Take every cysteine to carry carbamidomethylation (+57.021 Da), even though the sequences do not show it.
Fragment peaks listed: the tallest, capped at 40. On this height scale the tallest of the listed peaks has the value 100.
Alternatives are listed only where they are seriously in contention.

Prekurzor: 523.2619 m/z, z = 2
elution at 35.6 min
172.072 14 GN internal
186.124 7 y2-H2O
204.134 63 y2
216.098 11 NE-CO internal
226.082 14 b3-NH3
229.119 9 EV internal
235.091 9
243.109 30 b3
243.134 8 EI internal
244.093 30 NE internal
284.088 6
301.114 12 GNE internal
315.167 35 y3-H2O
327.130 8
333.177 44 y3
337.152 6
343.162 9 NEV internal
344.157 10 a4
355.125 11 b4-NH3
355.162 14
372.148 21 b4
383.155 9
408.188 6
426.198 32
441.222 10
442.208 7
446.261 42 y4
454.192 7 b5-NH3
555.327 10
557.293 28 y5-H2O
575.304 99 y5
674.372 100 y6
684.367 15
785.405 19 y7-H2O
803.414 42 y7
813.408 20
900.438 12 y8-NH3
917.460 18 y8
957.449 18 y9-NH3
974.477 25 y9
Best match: AGNEVEIEGK
Confidence: 99%
Mods: none
Molecular formula: C43H72N12O18
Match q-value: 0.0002
Protein's organism: Aquifex aeolicus
Neutral mass: 1044.509 Da
Specificity: one end was not made by the enzyme
Order not shown by the fragments: G9-K10

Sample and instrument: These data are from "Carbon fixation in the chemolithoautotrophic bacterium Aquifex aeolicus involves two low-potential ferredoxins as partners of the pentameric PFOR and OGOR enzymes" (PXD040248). The origin of the sample is Aquifex aeolicus. Recorded for this sample: strain: VF5; material: cells; medium: SME mineral medium with thiosulfate under H2/CO2; time: late exponential phase; extract: total protein extract (5% SDS), S-Trap digestion. The proteins were cleaved with trypsin. Mass spectrometer Q Exactive, fragmentation HCD.